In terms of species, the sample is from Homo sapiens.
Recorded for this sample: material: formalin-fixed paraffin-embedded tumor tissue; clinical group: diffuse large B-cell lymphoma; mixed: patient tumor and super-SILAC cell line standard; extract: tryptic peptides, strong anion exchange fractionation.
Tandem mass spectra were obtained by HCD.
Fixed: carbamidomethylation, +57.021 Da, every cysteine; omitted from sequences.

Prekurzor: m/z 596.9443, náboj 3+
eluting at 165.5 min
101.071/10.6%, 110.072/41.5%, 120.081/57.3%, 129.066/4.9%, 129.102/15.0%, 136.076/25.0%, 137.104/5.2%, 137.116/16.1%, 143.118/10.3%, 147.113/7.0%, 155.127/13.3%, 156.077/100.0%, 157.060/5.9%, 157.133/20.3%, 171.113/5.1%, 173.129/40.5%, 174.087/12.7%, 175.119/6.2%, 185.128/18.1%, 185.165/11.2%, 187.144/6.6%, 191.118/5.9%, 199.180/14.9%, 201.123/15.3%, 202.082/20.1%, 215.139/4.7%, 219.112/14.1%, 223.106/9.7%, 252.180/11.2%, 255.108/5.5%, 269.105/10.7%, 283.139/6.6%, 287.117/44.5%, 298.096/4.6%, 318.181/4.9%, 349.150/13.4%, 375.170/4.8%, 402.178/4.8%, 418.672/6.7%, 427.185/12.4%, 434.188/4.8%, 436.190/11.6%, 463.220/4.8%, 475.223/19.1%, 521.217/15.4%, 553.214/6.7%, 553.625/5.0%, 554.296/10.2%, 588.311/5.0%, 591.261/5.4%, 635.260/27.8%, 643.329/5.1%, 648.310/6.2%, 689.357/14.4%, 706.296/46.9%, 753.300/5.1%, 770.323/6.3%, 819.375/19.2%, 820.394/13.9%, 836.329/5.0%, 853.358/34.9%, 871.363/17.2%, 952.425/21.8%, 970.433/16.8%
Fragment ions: 110.07 immonium H | 120.08 immonium F | 156.08 y_1 | 157.13 int. IA-CO | 173.13 int. TV-CO | 174.09 a_2 | 185.13 int. IA | 201.12 int. TV | 202.08 b_2 | 269.11 y_2-H2O | 283.14 b_3-H2O | 287.12 y_2 | 298.10 int. CH | 349.15 int. NSF | 427.19 b_8-H2O^2 | 434.19 y_3 | 436.19 b_8^2 | 521.22 y_4 | 591.26 parent-NH3^3 | 635.26 y_5 | 706.30 y_6 | 753.30 b_7-NH3 | 770.32 b_7 | 819.38 y_7 | 853.36 b_8-H2O | 871.36 b_8 | 952.43 b_9-H2O | 970.43 b_9
Best candidate: NSVCHTATVIANSFMH (0.99)
Mods: only the fixed ones; Elemental formula: C75H117N23O24S2; Backbone bonds with an ion: 10 of 15; From protein: 26S proteasome non-ATPase regulatory subunit 1 (PSMD1, Q99460); Taxon: Homo sapiens; Precursor neutral mass: 1787.811 Da; Stretches of unproven order: N1-S2, V3-A7